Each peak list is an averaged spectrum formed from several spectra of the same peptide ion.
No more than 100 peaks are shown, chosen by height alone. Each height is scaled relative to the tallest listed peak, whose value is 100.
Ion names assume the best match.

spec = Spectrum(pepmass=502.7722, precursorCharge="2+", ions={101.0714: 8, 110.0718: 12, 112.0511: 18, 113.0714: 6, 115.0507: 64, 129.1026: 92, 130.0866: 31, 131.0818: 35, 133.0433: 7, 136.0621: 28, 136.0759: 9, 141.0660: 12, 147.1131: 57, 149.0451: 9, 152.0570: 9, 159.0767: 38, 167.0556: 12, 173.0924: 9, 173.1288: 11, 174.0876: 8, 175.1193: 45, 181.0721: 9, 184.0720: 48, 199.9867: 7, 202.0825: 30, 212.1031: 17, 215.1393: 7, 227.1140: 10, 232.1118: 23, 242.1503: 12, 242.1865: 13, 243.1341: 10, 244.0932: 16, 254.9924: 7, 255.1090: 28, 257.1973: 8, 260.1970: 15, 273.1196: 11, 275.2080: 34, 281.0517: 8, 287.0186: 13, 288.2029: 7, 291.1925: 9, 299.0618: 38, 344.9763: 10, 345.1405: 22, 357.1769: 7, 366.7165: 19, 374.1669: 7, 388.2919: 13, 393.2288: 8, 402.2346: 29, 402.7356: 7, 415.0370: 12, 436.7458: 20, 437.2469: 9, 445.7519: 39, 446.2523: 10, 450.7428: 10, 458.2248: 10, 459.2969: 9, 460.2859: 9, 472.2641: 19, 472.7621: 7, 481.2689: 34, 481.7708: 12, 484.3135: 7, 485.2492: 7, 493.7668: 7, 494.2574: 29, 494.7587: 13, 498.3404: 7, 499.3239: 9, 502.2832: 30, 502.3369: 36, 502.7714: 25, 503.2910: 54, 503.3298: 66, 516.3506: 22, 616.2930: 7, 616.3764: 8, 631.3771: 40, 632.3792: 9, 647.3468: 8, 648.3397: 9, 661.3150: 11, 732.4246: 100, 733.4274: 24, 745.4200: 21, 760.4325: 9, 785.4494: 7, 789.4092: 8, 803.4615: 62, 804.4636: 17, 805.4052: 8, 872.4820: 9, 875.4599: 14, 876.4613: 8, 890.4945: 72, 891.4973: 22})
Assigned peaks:
y1 +K 147.1131
y2 +K 275.2080
y3 +L 388.2919
y4 +Q 516.3506
y5 +D 631.3771
y6 +T 732.4246
y6++ 366.7165
y7 +A 803.4615
y7++ 402.2346
y8 +S 890.4945
y8++ 445.7519
b1 +(+43.01)-A 115.0507
b2 +S 202.0825
b3 +A 273.1196
b4 +T 374.1669
y1-H2O 129.1026
y1-NH3 130.0866
y2-H2O 257.1973
y4-H2O 498.3404
y4-NH3 499.3239
y7-H2O 785.4494
y7-H2O++ 393.2288
y8-H2O 872.4820
y8-H2O++ 436.7458
b2-H2O 184.0720
b3-H2O 255.1090
a2 174.0876
prec-H2O++ 493.7668
prec-NH3++ 494.2574
prec++ 502.7714
internal-SA-CO 131.0818
internal-SA-H2O 141.0660
internal-SA 159.0767
internal-AT 173.0924
internal-QL 242.1503
internal-LK 242.1865
internal-DQ 244.0932
internal-TDQ 345.1405
internal-DQL 357.1769
internal-TDQL 458.2248
immonium Q 101.0714
y7++ 13C 402.7356
y8-H2O++ 13C 437.2469
y8++ 13C 446.2523
prec-NH3++ 13C 494.7587
y5 13C 632.3792
y6 13C 733.4274
y7 13C 804.4636
y8 13C 891.4973
Likeliest peptide: (+43.01)-ASATDQLKK, almost certain, 99%
PTMs: carbamylation on the N-terminus
Molecular formula: C41H73N13O16
Calculated monoisotopic mass: 1003.5298 Da
Explained intensity: 61%
From protein: ATP synthase subunit b (atpF, P0ABA0)
Residues the ladder does not order: none

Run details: Species of origin: Escherichia coli. MS2 fragmentation method: HCD.